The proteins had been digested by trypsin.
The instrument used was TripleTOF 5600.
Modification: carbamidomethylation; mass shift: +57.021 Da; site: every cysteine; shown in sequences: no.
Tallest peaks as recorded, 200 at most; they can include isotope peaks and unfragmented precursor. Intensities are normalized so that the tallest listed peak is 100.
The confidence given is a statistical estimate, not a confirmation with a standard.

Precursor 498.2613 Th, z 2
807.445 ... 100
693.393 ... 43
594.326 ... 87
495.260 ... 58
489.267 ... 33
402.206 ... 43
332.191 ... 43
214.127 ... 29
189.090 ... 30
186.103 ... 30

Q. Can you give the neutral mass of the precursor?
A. Subtract 1.00728 from the m/z and multiply the result by 2: 994.508 Da.

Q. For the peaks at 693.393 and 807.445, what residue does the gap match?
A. It works out to 114.052, which fits asparagine (N) (residue mass 114.043).

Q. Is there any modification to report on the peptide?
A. No, nothing to report.

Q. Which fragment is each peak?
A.
- 807.445: y7
- 594.326: y5
- 495.260: y4
- 332.191: y3
- 402.206: b4
- 693.393: y6
- 489.267: parent-18(2+)
- 189.090: b2

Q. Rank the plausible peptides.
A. TSNVVYGQK
Match confidence: 0.99
Other candidates: none in contention

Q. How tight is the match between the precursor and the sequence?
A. The mass error is -0.3 ppm, as the calculated m/z is 498.2615.

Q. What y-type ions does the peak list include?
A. y3, y4, y5, y6 and y7.

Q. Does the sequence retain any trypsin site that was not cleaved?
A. None were missed.